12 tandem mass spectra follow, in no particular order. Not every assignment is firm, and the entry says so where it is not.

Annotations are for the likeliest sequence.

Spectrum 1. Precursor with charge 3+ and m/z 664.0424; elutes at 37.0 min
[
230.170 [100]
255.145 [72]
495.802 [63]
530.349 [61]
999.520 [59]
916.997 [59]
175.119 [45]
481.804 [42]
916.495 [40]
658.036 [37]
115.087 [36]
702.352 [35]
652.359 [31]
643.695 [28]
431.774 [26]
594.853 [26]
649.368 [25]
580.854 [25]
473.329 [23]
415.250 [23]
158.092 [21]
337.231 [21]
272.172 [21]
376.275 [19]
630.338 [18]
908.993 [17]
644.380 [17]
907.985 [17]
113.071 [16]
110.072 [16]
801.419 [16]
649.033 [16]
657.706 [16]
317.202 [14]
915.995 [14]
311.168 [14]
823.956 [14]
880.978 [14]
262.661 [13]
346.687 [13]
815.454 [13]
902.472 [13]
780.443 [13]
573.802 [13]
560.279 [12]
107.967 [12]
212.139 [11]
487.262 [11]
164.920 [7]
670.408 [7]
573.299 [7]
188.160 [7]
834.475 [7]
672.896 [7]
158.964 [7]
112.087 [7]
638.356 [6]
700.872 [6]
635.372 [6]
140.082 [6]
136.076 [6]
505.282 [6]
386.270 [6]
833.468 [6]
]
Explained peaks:
  112.087 R-NH3 immonium
  158.092 y1-NH3
  175.119 y1
  230.170 cleaved tag
  255.145 y2-NH3
  272.172 y2
  317.202 b1
  431.774 b4²⁺
  487.262 y5
  495.802 b5²⁺
  505.282 b3
  594.853 b7²⁺
  644.380 b8²⁺
  657.706 precursor-H2O³⁺
  658.036 precursor-NH3³⁺
  672.896 b9²⁺
  702.352 y8
  780.443 b12²⁺
  801.419 y9
  823.956 b13²⁺
  902.472 y10
  999.520 y11
Candidate: [+229.1629]-SSTK[+229.1629]QPTVGGTGSAPR via the M+1 peak, probability 99%
Observed mass: 1989.105 Da (M+1 peak)

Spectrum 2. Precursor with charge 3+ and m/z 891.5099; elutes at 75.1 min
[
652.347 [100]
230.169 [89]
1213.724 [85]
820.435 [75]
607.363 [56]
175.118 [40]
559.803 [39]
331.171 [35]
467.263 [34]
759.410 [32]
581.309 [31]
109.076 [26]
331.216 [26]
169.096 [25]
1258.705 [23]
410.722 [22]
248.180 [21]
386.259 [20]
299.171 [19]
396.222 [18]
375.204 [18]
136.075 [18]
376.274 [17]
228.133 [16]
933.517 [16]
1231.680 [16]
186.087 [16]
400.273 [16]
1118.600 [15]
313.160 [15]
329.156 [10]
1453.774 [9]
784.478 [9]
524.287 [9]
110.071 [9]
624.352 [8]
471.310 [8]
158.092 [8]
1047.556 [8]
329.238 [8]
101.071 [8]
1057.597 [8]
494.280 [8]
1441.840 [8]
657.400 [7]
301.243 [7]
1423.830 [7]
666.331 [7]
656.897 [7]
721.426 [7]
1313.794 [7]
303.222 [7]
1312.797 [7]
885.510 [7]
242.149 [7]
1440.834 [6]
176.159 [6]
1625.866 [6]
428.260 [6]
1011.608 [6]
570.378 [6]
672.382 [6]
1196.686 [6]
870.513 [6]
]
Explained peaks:
  101.071 Q immonium
  136.075 Y immonium
  158.092 y1-NH3
  169.096 int. AP
  175.118 y1
  186.087 int. NA
  228.133 int. IN
  230.169 cleaved tag
  242.149 int. IQ
  299.171 int. AIN
  303.222 a1
  331.216 b1
  396.222 int. PAIN
  428.260 y4
  494.280 b2
  581.309 b3
  607.363 y9²⁺
  624.352 a4
  652.347 b4
  656.897 y10²⁺
  657.400 y10²⁺ isotope
  759.410 y7
  820.435 b6
  885.510 precursor-NH3³⁺
  933.517 b7
  1047.556 b8
  1118.600 b9
  1196.686 y9-NH3
  1213.724 y9
  1231.680 b10
  1312.797 y10
  1313.794 y10 isotope
  1423.830 y11-NH3
  1440.834 y11
  1441.840 y11 isotope
Candidate: [+229.1629]-TYSAPAINAIQVPK[+229.1629]PFSGPVR via the M+1 peak, probability 80%; or [+229.1629]-TYSAPAINAIQ[+0.9840]VPK[+229.1629]PFSGPVR, probability 20%
Either deamidation, or the instrument picked a heavier isotope.
Observed mass: 2671.508 Da (M+1 peak)

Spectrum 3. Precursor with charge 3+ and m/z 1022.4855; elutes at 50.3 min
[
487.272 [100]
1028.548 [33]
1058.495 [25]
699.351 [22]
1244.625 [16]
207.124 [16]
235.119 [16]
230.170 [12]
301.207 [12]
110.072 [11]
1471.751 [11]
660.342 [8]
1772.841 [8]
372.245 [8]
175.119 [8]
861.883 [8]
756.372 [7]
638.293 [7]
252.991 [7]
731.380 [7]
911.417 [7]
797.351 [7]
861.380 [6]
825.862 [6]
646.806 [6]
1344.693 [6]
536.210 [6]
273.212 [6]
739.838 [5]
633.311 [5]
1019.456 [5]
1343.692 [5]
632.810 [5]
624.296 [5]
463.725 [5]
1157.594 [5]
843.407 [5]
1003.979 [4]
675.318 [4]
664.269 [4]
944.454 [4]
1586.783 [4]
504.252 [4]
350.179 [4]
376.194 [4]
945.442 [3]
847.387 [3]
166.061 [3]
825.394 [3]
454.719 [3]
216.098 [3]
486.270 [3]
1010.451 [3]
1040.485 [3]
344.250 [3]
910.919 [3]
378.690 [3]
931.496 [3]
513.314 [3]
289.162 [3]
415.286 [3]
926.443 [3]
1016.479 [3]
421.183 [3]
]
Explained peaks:
  110.072 H immonium
  175.119 y1
  207.124 int. PH-CO
  216.098 int. TN
  230.170 cleaved tag
  235.119 int. PH
  273.212 a1
  289.162 y2
  301.207 b1
  344.250 a2
  372.245 b2
  376.194 y3
  421.183 int. PHGE
  487.272 b3
  504.252 y4
  536.210 int. PHGED
  638.293 b11-NH3²⁺
  646.806 b11²⁺
  660.342 y6
  675.318 b12²⁺
  699.351 b5
  731.380 y7
  739.838 b13²⁺
  756.372 b6
  797.351 b14²⁺
  825.394 b7-H2O
  825.862 b15²⁺
  843.407 b7
  861.380 b16²⁺
  861.883 b16²⁺ isotope
  910.919 b17²⁺
  911.417 b17²⁺ isotope
  926.443 b8-H2O
  931.496 y9
  944.454 b8
  1003.979 y20²⁺
  1016.479 precursor-NH3³⁺
  1028.548 y10
  1040.485 b9-H2O
  1058.495 b9
  1157.594 y11
  1244.625 y12
  1343.692 y13
  1344.693 y13 isotope
  1471.751 y15
  1586.783 y16
  1772.841 y18
Candidate: [+229.1629]-AADPDGSTNPHGEDGAVSEPSLAGVQSNR via the M+1 peak, probability 99%
Observed mass: 3064.435 Da (M+1 peak)

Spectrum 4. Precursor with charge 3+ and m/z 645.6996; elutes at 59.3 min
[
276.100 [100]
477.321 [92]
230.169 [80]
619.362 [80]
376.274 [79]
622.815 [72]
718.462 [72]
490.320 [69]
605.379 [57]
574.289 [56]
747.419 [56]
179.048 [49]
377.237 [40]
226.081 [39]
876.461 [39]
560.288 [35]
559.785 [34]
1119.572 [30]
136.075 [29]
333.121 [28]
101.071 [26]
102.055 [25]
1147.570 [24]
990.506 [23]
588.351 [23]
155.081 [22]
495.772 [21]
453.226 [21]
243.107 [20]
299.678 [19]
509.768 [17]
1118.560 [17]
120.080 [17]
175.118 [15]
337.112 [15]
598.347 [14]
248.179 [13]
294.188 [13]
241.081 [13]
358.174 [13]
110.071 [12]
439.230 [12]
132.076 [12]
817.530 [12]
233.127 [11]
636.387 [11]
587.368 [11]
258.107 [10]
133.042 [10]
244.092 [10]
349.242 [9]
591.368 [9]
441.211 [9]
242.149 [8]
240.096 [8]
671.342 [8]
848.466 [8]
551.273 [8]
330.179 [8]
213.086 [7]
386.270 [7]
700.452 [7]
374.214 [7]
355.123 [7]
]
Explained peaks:
  101.071 Q immonium
  102.055 E immonium
  120.080 F immonium
  230.169 cleaved tag
  240.096 int. EQ-H2O
  242.149 int. LQ
  243.107 int. NQ
  244.092 int. Q[+0.9840]N
  258.107 int. EQ
  294.188 y3-H2O²⁺
  349.242 a1
  376.274 y1
  377.237 b1
  477.321 y2
  490.320 b2
  587.368 y3-H2O
  588.351 y3-NH3
  591.368 a3
  605.379 y3
  619.362 b3
  700.452 y4-H2O
  718.462 y4
  747.419 b4
  817.530 y5
  848.466 a5
  876.461 b5
  990.506 b6
  1118.560 b7
Candidate: [+229.1629]-FLEQQ[+0.9840]NQVLQTK[+229.1629], probability 95%
Observed mass: 1934.077 Da

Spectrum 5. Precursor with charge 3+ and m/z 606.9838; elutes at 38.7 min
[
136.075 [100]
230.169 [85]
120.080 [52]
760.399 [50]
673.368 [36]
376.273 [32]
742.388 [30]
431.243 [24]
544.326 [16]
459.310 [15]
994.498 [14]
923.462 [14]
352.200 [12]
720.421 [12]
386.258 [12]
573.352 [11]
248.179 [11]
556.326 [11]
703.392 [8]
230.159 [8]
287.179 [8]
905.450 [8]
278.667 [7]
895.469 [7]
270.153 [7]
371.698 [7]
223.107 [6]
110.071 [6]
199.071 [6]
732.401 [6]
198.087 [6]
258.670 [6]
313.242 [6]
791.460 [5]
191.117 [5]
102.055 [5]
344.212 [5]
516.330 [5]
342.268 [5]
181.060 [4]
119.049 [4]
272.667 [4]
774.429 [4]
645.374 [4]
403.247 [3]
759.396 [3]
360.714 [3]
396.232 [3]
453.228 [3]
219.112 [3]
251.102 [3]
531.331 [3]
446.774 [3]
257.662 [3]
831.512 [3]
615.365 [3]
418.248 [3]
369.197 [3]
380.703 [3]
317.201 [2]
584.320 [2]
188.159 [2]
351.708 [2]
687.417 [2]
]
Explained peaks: -
Candidate: no reliable match
Observed mass: 1817.930 Da

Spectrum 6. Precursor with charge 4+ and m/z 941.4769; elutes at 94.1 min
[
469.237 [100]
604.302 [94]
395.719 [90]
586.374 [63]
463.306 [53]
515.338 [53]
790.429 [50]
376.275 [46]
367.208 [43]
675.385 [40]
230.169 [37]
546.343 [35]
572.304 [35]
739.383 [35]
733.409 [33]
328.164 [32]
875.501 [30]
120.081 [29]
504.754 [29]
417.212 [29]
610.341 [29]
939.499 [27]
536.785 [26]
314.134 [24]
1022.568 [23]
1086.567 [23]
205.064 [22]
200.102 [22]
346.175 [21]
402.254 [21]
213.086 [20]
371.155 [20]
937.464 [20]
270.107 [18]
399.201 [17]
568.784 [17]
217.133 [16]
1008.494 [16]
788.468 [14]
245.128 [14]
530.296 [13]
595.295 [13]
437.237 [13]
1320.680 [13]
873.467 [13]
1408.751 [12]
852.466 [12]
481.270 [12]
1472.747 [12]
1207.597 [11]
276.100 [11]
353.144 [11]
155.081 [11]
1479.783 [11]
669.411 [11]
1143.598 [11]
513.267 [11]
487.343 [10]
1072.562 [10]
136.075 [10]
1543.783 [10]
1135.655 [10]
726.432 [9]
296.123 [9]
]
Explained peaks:
  120.081 F immonium
  230.169 cleaved tag
  270.107 int. GPD
  296.123 int. PDT-H2O
  314.134 int. PDT
  328.164 int. TPF-H2O
  346.175 int. TPF
  371.155 int. GPDT
  376.275 y1
  402.254 b2
  417.212 int. PFTA
  463.306 y2
  487.343 a3
  515.338 b3
  530.296 int. PFTAI
  546.343 y3-CH4SO
  586.374 b4
  610.341 y3
  675.385 y4-CH4SO
  739.383 y4
  788.468 y5-CH4SO
  852.466 y5
  875.501 y6-CH4SO
  937.464 b7
  939.499 y6
  1008.494 b8
  1022.568 y7-CH4SO
  1086.567 y7
  1135.655 y8-CH4SO
  1207.597 b10
  1320.680 b11
  1408.751 y11-CH4SO
  1472.747 y11
  1479.783 y12-CH4SO
  1543.783 y12
Candidate: [+229.1629]-TAIAM[+31.9898]GMAQALGPDTPFTAIAGSEIFSLEM[+15.9949]SK[+229.1629], probability 55%; or [+229.1629]-TAIAMGM[+31.9898]AQALGPDTPFTAIAGSEIFSLEM[+15.9949]SK[+229.1629], probability 35%
The fragments leave the site open.
Observed mass: 3761.878 Da

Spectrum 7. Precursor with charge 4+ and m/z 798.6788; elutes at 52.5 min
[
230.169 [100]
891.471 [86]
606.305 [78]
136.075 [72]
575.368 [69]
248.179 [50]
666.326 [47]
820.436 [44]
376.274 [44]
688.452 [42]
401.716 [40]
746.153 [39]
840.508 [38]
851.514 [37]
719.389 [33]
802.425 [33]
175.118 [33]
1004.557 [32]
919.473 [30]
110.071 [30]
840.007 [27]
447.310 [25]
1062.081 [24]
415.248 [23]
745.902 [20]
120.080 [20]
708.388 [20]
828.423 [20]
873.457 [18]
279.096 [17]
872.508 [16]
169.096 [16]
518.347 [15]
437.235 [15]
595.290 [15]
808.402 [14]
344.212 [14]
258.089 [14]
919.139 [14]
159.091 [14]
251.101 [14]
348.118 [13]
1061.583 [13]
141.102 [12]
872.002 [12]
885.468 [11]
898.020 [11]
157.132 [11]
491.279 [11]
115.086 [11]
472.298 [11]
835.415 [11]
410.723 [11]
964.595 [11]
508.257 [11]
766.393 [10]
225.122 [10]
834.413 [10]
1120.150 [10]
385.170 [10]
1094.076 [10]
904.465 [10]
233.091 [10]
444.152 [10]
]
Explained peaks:
  110.071 H immonium
  120.080 F immonium
  136.075 Y immonium
  230.169 cleaved tag
  258.089 int. PC[+57.0215]
  344.212 b1
  376.274 y1
  444.152 int. PC[+57.0215]AN[+0.9840]
  447.310 y2
  491.279 b2
  518.347 y3
  575.368 y4
  606.305 b3
  688.452 y5
  719.389 b4
  802.425 b5-H2O
  820.436 b5
  840.007 y11-CH4SO²⁺
  840.508 y11-CH4SO²⁺ isotope
  851.514 y6
  872.002 y11²⁺
  872.508 y11²⁺ isotope
  873.457 b6-H2O
  891.471 b6
  964.595 y7
  1004.557 b7
Candidate: [+229.1629]-NFDLTAIPC[+57.0215]AN[+0.9840]HK[+229.1629]M[+15.9949]HLYLGAAK[+229.1629] via the M+2 peak, probability 75%; or [+229.1629]-NFDLTAIPC[+57.0215]ANHK[+229.1629]M[+15.9949]HLYLGAAK[+229.1629] via the M+3 peak, probability 15%
Either deamidation, or the instrument picked a heavier isotope.
Observed mass: 3190.686 Da (M+2 peak)

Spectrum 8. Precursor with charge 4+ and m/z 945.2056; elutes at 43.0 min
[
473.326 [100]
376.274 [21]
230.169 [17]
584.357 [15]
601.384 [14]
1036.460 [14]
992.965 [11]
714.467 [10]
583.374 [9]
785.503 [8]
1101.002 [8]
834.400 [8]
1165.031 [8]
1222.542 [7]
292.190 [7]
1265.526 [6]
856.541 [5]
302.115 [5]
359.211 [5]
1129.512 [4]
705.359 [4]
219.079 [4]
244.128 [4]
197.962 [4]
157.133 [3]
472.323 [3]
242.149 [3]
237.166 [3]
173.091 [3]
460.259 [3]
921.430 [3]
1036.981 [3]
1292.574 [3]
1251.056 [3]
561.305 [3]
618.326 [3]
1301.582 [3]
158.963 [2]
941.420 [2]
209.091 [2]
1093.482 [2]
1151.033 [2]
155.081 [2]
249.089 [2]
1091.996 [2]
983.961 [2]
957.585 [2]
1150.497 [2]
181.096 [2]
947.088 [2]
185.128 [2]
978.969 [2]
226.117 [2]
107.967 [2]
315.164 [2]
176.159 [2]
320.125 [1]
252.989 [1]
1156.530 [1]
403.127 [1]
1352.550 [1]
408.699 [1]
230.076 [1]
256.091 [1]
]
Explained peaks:
  155.081 int. AT-H2O
  157.133 int. AI-CO
  173.091 int. AT
  185.128 int. AI
  219.079 int. M[+15.9949]A
  226.117 int. QP
  230.076 int. DGG
  230.169 cleaved tag
  237.166 y2²⁺
  242.149 int. IQ
  244.128 int. ATA
  249.089 int. TM[+15.9949]
  302.115 int. TM[+15.9949]A-H2O
  315.164 int. ATAA
  320.125 int. TM[+15.9949]A
  359.211 b1
  376.274 y1
  460.259 b2
  473.326 y2
  561.305 b3
  583.374 y3-H2O
  584.357 y3-NH3
  601.384 y3
  618.326 b4
  705.359 b5
  714.467 y4
  785.503 y5
  834.400 b6
  856.541 y6
  921.430 b7
  957.585 y7
  983.961 b16-H2O²⁺
  992.965 b16²⁺
  1036.460 b8
  1091.996 b18-H2O²⁺
  1093.482 b9
  1101.002 b18²⁺
  1129.512 b19²⁺
  1150.497 b10
  1165.031 b20²⁺
  1222.542 b21²⁺
  1251.056 b22²⁺
  1265.526 b11
  1292.574 b23-H2O²⁺
  1301.582 b23²⁺
  1352.550 b12
Candidate: [+229.1629]-ETTGSESDGGDSSSTK[+229.1629]SEGAN[+0.9840]GTM[+15.9949]ATAAIQPK[+229.1629] via the M+1 peak, probability 90%
Observed mass: 3776.793 Da (M+1 peak)

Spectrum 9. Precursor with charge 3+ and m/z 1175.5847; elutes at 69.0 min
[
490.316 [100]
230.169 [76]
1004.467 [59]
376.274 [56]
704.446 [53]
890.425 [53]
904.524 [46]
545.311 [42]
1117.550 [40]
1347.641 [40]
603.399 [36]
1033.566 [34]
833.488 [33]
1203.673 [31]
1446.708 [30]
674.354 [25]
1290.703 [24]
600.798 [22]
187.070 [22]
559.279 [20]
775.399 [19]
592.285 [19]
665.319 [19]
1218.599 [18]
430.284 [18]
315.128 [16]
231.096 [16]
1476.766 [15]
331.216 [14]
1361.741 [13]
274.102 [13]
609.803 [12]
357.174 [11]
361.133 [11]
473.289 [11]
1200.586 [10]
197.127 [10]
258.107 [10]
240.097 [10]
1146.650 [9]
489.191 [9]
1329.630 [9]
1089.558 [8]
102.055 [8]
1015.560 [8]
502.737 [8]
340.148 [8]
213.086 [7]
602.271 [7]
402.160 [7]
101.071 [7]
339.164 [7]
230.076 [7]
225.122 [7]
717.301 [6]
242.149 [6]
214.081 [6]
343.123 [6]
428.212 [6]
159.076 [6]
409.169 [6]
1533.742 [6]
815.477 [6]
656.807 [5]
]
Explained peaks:
  101.071 Q immonium
  102.055 E immonium
  159.076 int. AS
  187.070 int. GE
  213.086 int. ET-H2O
  230.076 int. DN
  230.169 cleaved tag
  231.096 int. ET
  240.097 int. EQ-H2O
  242.149 int. QL
  258.107 int. EQ
  274.102 int. SGE
  315.128 int. GEQ
  331.216 b1
  357.174 int. QLD
  361.133 int. SSGE
  376.274 y1
  402.160 int. SGEQ
  428.212 int. GEQL
  430.284 b2
  473.289 y2-NH3
  490.316 y2
  545.311 b3
  603.399 y3
  674.354 b4
  704.446 y4
  775.399 b5
  815.477 y5-H2O
  833.488 y5
  890.425 b6
  904.524 y6
  1004.467 b7
  1015.560 y7-H2O
  1033.566 y7
  1089.558 a8
  1117.550 b8
  1146.650 y8
  1200.586 b9-H2O
  1203.673 y9
  1218.599 b9
  1290.703 y10
  1329.630 b10-H2O
  1347.641 b10
  1361.741 y11
  1446.708 b11
  1476.766 y12
  1533.742 b12
Candidate: [+229.1629]-TVDETDNLTEVSSGEQLDASGLEAETLNK[+229.1629] via the M+1 peak, probability 95%
Observed mass: 3523.732 Da (M+1 peak)

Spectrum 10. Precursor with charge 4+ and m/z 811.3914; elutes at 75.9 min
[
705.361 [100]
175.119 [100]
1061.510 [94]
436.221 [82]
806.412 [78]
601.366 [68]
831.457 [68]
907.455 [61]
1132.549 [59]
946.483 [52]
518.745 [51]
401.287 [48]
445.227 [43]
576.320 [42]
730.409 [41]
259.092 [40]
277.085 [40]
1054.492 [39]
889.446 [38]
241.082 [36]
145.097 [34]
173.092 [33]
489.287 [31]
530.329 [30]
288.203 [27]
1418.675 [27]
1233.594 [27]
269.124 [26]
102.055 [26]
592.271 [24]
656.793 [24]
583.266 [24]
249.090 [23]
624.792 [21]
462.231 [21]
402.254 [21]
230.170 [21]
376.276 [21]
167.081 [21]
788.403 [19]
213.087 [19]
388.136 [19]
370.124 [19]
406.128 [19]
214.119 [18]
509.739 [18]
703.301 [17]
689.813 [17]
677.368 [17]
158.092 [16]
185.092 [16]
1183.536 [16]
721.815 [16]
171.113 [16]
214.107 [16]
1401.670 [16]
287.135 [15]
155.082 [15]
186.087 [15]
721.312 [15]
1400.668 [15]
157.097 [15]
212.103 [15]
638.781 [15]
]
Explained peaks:
  102.055 E immonium
  145.097 int. AT-CO
  155.082 int. AT-H2O
  157.097 int. VG
  158.092 y1-NH3
  171.113 int. LG
  173.092 int. AT
  175.119 y1
  186.087 int. GGA
  214.119 int. VGG
  230.170 cleaved tag
  241.082 int. EE-H2O
  249.090 int. TM[+15.9949]
  259.092 int. EE
  277.085 int. M[+15.9949]E
  287.135 int. GGAT
  288.203 y2
  370.124 int. EEE-H2O
  388.136 int. EEE
  401.287 y3
  402.254 b2
  406.128 int. M[+15.9949]EE
  489.287 b3
  530.329 y4
  576.320 b4
  601.366 y5
  677.368 a5
  705.361 b5
  730.409 y6
  788.403 b6-H2O
  806.412 b6
  831.457 y7
  889.446 b7-H2O
  907.455 b7
  946.483 y8
  1054.492 b8
  1061.510 y9
  1132.549 y10
  1183.536 b9
  1233.594 y11
  1400.668 y14-H2O
  1401.670 y14-H2O isotope
  1418.675 y14
Candidate: [+229.1629]-TASSETTM[+15.9949]EEELGLVGGATADDTEAELIR via the M+1 peak, probability 99%
Observed mass: 3241.536 Da (M+1 peak)

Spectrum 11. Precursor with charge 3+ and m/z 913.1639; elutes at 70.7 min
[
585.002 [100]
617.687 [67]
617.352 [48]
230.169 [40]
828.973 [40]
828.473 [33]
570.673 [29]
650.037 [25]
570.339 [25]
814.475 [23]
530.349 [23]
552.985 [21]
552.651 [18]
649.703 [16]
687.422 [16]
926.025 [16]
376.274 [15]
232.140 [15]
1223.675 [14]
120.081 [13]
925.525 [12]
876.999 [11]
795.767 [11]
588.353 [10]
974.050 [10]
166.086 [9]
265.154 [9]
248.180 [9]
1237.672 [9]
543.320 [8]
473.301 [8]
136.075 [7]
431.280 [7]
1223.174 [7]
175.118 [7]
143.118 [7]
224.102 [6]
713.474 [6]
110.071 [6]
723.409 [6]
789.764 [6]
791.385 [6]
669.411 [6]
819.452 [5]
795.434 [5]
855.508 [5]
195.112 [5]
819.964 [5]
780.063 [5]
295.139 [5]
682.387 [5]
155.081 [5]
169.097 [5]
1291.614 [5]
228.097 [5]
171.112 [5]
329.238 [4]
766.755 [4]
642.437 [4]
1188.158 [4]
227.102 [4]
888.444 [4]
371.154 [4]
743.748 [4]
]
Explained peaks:
  120.081 F immonium
  166.086 y1
  230.169 cleaved tag
  265.154 y2
  473.301 b2
  723.409 b11²⁺
  791.385 y8
  819.964 b13-NH3²⁺
  828.473 b13²⁺
  828.973 b13²⁺ isotope
  876.999 b14²⁺
  888.444 y9
  925.525 b15²⁺
  926.025 b15²⁺ isotope
  974.050 b16²⁺
Candidate: [+229.1629]-SRPPEERPPGLPLPPPPPSSSAVF, probability 90%
Observed mass: 2736.470 Da
Cleavage: one end was not made by the enzyme

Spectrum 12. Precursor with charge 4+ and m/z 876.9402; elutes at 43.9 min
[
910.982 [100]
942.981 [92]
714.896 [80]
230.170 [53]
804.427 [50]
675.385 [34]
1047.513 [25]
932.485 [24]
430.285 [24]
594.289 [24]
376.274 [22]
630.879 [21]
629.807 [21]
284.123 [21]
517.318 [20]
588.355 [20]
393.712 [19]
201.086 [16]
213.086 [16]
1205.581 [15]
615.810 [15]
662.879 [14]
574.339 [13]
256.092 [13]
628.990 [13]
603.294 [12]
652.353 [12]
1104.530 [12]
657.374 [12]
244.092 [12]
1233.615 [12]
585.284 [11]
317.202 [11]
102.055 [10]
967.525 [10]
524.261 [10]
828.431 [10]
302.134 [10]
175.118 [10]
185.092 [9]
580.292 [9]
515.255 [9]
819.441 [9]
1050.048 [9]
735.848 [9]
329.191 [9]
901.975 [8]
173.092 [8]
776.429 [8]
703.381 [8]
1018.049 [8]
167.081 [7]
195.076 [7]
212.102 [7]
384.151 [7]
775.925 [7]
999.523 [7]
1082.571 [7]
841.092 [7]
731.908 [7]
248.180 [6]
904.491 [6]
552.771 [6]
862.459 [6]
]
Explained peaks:
  102.055 E immonium
  230.170 cleaved tag
  284.123 int. TAE-H2O
  302.134 int. TAE
  317.202 b1
  376.274 y1
  430.285 b2
  517.318 b3
  574.339 b4
  588.355 y3-CH4SO
  628.990 y13³⁺
  630.879 y7-CH4SO²⁺
  652.353 y3
  657.374 b5-H2O
  662.879 y7²⁺
  675.385 b5
  703.381 y4-CH4SO
  776.429 a6
  804.427 b6
  862.459 y5-H2O
  904.491 a7
  910.982 y13-CH4SO²⁺
  932.485 b7
  942.981 y13²⁺
  967.525 y14-CH4SO²⁺
  999.523 y14²⁺
  1018.049 y15-CH4SO²⁺
  1047.513 b8
  1050.048 y15²⁺
  1104.530 b9
  1205.581 b10
Candidate: [+229.1629]-SISGTEQDGTAETLPSSSSDK[+229.1629]SLDM[+15.9949]EK[+229.1629] via the M+1 peak, probability 99%
Observed mass: 3503.732 Da (M+1 peak)

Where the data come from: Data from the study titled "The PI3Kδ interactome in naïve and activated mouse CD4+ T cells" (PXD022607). Organism(s): Mus musculus. Affinity purification of biotin-tagged PI3K p110δ from primary mouse CD4+ T cells, compared with control purifications from BirA-only mice, identifies the p110δ interactome. Purifications from unstimulated and TCR-stimulated cells were compared, and the interactome of naïve CD4+ T cells was compared with that of IL-2-expanded T cell blasts. Three independent experiments were TMT10plex-labelled and pooled. Recorded for this sample: material: CD4+ T cell blasts; extract: streptavidin affinity purification; mixed: p110δ-AviTag vs control pull-down, unstimulated vs TCR-stimulated. Cleavage enzyme: trypsin. MS/MS on Q Exactive Plus, fragmentation by HCD.